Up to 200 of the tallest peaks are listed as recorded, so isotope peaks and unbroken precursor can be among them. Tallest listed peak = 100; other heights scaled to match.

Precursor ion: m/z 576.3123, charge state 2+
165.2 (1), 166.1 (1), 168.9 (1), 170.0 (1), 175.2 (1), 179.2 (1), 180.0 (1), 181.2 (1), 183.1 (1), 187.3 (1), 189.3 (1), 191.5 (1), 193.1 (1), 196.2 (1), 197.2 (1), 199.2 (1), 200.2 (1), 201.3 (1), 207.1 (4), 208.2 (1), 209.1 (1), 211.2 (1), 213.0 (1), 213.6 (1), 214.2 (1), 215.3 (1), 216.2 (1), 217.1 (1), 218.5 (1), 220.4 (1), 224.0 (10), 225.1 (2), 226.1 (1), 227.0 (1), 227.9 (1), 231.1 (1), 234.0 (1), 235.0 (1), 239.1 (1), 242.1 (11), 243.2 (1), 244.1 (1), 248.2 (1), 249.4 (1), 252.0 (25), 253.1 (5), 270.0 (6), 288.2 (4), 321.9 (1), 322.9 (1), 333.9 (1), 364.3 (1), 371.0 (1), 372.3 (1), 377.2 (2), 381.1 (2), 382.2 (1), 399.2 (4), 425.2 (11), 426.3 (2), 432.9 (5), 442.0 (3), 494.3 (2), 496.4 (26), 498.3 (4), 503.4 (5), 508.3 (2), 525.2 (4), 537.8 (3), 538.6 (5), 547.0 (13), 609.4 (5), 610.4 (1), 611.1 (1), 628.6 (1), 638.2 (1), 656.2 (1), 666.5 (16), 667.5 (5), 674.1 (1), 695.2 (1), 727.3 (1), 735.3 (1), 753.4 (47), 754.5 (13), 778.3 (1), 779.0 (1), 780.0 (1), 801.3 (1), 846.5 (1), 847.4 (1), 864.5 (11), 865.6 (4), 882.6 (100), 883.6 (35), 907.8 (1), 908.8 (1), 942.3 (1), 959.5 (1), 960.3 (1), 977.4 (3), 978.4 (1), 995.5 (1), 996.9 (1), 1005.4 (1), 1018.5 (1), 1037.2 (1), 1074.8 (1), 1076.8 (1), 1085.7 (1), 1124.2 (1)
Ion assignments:
288.2	y2
425.2	y3
496.4	y4
609.4	y5
666.5	y6
753.4	y7
377.2	y7 2+
882.6	y8
442.0	y8 2+
498.3	y9 2+
270.0	b2
399.2	b3
864.5	b8
252.0	b2-H2O
525.2	b5-H2O
242.1	a2
426.3	y3 isotope
610.4	y5 isotope
667.5	y6 isotope
754.5	y7 isotope
883.6	y8 isotope
Sequence: (+42.01)-NIESGIAHIR - 80%
Observed mass: 1150.610 Da

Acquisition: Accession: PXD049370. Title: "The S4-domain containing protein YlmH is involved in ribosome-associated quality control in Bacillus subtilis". Sampled organism(s): Bacillus subtilis subsp. subtilis str. 168. Sample details: strain: 168; material: cells; medium: LB; extract: anti-FLAG affinity pull-down, in-gel tryptic digest. Proteins were digested with trypsin. Mass spectrometer: Q Exactive Plus. MS2 resolution: low (0.5 m/z tolerance).